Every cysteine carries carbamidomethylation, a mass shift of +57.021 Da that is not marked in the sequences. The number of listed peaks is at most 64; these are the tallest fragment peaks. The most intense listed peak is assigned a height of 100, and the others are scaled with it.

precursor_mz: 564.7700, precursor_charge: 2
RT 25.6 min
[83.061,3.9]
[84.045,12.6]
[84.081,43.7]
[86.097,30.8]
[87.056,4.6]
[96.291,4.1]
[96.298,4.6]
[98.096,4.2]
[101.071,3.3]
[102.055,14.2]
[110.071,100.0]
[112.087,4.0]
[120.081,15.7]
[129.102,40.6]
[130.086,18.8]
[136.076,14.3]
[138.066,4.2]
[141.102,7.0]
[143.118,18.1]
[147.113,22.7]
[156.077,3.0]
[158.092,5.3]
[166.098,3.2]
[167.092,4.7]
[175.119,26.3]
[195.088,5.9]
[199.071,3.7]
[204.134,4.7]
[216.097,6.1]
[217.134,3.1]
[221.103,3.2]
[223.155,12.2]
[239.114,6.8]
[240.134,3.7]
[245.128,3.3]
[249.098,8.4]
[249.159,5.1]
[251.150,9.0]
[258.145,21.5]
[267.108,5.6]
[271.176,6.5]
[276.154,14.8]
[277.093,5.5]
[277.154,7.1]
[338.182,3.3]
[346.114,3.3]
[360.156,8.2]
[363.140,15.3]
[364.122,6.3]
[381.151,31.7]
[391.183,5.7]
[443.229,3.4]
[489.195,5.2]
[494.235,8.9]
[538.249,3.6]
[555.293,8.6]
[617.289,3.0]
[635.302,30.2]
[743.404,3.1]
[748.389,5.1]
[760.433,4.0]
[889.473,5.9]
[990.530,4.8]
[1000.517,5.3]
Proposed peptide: NEHIPFDEK
Estimated confidence: 99%
Not ruled out: nothing close
Monoisotopic mass: 1127.5247 Da
Explained intensity: 73%
Bonds covered: 7 of 8
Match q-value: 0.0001
Source protein: Multiphosphoryl transfer protein 2 (ptsA, P32670)
Protein's organism: Escherichia coli
Neutral mass: 1127.525 Da
Assignments: 84.045 [Imm-E-H2O], 84.081 [Imm-K-NH3], 86.097 [Imm-L/I], 87.056 [a1], 102.055 [Imm-E], 110.071 [Imm-H], 120.081 [Imm-F], 129.102 [y1-H2O], 130.086 [y1-NH3], 147.113 [y1], 216.097 [a2], 217.134 [int PF-CO], 223.155 [int HI-CO], 239.114 [int EH-CO], 245.128 [int PF], 249.098 [int EH-H2O], 251.150 [int HI], 258.145 [y2-H2O], 267.108 [int EH], 276.154 [y2], 360.156 [int PFD], 363.140 [b3-H2O], 364.122 [b3-NH3], 381.151 [b3], 391.183 [y3], 443.229 [y7 2+], 489.195 [int PFDE], 494.235 [b4], 538.249 [y4], 617.289 [y5-H2O], 635.302 [y5], 748.389 [y6]

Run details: Origin (species): Escherichia coli. Proteins were digested with trypsin. The fragmentation method was HCD, and the measurements were made on Q Exactive.